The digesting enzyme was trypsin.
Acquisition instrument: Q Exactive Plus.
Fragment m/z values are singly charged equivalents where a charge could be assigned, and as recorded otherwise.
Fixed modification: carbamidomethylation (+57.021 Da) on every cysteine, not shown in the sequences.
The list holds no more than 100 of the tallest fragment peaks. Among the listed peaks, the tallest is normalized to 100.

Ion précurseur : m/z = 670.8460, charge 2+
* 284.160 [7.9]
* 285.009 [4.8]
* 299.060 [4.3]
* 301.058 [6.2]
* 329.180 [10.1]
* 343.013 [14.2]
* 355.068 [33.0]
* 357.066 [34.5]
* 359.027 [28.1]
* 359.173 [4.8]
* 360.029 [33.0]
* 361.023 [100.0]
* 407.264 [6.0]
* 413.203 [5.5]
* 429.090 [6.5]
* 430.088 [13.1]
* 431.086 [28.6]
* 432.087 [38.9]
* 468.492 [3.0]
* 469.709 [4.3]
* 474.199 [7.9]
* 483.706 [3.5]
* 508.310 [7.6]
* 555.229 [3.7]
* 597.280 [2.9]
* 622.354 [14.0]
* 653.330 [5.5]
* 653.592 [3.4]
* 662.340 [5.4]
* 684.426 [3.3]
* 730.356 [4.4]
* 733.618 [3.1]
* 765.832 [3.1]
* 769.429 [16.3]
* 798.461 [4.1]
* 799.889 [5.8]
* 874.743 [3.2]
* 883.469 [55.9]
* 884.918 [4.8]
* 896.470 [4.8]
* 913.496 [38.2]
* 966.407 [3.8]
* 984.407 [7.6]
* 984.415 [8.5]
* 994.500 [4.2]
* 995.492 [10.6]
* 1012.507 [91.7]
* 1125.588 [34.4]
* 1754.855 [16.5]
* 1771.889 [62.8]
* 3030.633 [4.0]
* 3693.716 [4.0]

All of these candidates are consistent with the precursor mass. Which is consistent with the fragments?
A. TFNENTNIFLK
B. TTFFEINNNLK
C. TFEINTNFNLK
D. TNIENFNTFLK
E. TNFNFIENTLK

D
Matched b and y ions stand at 1 for A, 0 for B, 0 for C, 8 for D and 1 for E.

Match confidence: confident
Identified fragments: y3 407.264, y4 508.310, y5 622.354, y6 769.429, y7 883.469, y8 1012.507, y9 1125.588, b3 329.180, y8-H2O 994.500, y8-NH3 995.492, p-NH3²⁺ 662.340